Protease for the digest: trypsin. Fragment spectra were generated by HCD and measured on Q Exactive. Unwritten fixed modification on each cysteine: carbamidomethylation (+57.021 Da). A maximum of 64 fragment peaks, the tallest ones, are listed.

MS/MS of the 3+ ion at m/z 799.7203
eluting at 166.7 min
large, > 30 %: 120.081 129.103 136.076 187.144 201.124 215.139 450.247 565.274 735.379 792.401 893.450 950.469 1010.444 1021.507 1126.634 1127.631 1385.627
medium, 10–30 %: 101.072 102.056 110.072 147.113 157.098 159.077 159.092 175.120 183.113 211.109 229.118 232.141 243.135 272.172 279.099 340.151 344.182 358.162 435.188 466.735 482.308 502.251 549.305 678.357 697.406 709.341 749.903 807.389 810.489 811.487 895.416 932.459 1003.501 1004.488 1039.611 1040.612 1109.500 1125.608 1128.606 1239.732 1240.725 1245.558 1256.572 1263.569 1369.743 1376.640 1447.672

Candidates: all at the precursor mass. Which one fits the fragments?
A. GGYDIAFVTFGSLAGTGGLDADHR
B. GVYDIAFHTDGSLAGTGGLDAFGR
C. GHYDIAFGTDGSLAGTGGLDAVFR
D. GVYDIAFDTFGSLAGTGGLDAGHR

Answer: B, GVYDIAFHTDGSLAGTGGLDAFGR.

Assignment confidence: 99%
Peak identities: 110.07 Imm-H; 120.08 Imm-F; 129.10 a2; 136.08 Imm-Y; 157.10 b2; 159.08 internal GT; 175.12 y1; 183.11 internal SL-H2O; 201.12 internal SL; 229.12 internal DI; 232.14 y2; 279.10 internal YD; 435.19 b4; 450.25 y4; 466.74 y10-H2O 2+; 502.25 y11-H2O 2+; 565.27 y5; 678.36 y6; 735.38 y7; 792.40 y8; 807.39 y17-H2O 2+; 893.45 y9; 932.46 y10-H2O; 950.47 y10; 1003.50 y11-H2O; 1004.49 b9; 1021.51 y11; 1245.56 b12-H2O; 1263.57 b12; 1376.64 b13